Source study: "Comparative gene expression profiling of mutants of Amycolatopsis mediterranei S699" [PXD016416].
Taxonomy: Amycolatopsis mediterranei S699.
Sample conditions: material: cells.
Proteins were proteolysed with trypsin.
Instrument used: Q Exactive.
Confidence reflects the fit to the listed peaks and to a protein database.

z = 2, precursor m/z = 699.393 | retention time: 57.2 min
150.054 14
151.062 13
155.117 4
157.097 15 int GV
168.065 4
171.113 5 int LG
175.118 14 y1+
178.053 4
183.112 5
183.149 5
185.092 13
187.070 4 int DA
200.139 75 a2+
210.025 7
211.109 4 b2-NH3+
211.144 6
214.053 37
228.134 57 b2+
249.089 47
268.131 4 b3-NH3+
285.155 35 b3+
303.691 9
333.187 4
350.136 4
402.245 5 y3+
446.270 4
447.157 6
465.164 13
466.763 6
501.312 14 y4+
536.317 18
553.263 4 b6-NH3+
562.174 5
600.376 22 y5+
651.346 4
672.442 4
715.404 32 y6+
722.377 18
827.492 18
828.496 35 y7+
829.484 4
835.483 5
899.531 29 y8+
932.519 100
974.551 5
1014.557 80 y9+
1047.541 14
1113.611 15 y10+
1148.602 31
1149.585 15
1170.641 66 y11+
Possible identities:
1. NLGVDALDVVNLR [99%]
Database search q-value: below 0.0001
Protein match: Oxidoreductase (RAM_41750, A0A9R0P5V8)
Protein positions: 117-129
Protein's organism: Amycolatopsis mediterranei
Measured neutral mass: 1396.771 Da
Apparently also in the isolation window: TM(ox)TDPIADFLTR/2 at m/z 698.84, with 249.089 -> b2+; 350.136 -> b3+; 465.164 -> b4+; 536.317 -> y4+; 651.346 -> y5+; 722.377 -> y6+; 932.519 -> y8+; 1047.541 -> y9+